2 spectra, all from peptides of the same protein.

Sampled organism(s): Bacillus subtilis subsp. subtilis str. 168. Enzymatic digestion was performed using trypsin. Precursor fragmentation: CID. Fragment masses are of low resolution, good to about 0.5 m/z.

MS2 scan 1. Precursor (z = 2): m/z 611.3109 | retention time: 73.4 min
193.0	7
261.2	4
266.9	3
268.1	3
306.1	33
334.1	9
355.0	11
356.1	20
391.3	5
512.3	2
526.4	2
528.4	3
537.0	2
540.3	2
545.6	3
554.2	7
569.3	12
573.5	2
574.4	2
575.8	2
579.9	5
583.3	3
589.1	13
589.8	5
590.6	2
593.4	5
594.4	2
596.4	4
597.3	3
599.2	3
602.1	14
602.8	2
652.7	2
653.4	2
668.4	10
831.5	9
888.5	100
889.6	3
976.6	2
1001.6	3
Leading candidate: (+57.02)-YIGYVGTYTK
Confidence: 85%
Not ruled out: none found
Peak labels:
193.0	7	?
261.2	4	?
266.9	3	?
268.1	3	?
306.1	33	a2
334.1	9	b2
355.0	11	?
356.1	20	?
391.3	5	b3
512.3	2	y4
526.4	2	a4
528.4	3	?
537.0	2	?
540.3	2	?
545.6	3	?
554.2	7	b4
569.3	12	y5
573.5	2	?
574.4	2	?
575.8	2	?
579.9	5	?
583.3	3	?
589.1	13	?
589.8	5	?
590.6	2	?
593.4	5	?
594.4	2	?
596.4	4	?
597.3	3	?
599.2	3	?
602.1	14	p-H2O++
602.8	2	?
652.7	2	?
653.4	2	b5
668.4	10	y6
831.5	9	y7
888.5	100	y8
889.6	3	y8 13C
976.6	2	?
1001.6	3	y9

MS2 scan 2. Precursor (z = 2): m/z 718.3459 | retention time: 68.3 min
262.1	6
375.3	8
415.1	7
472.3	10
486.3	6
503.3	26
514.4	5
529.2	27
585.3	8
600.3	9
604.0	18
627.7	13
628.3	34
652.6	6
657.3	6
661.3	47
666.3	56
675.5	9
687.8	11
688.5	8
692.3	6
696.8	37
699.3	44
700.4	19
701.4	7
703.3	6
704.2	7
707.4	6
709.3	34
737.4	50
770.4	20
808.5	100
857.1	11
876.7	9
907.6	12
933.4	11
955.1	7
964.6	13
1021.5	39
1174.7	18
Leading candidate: (+43.01)-ADGQGGVAAYQIDK
Confidence: 90%
Not ruled out: none found
Peak labels:
262.1	6	y2
375.3	8	y3
415.1	7	b4
472.3	10	b5
486.3	6	y4-NH3
503.3	26	y4
514.4	5	?
529.2	27	b6
585.3	8	?
600.3	9	a7
604.0	18	y12++
627.7	13	?
628.3	34	b7
652.6	6	?
657.3	6	?
661.3	47	y13++
666.3	56	y5
675.5	9	?
687.8	11	?
688.5	8	?
692.3	6	?
696.8	37	?
699.3	44	b8
700.4	19	b8 13C
701.4	7	?
703.3	6	?
704.2	7	?
707.4	6	?
709.3	34	p-H2O++
737.4	50	y6
770.4	20	b9
808.5	100	y7
857.1	11	?
876.7	9	?
907.6	12	y8
933.4	11	b10
955.1	7	?
964.6	13	y9
1021.5	39	y10
1174.7	18	b12

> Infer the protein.
6-phosphogluconolactonase (pgl, O34499).

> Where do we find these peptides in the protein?
YIGYVGTYTK (4-13), ADGQGGVAAYQIDK (61-74).

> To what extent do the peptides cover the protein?
7% of the sequence (24 out of 349 residues).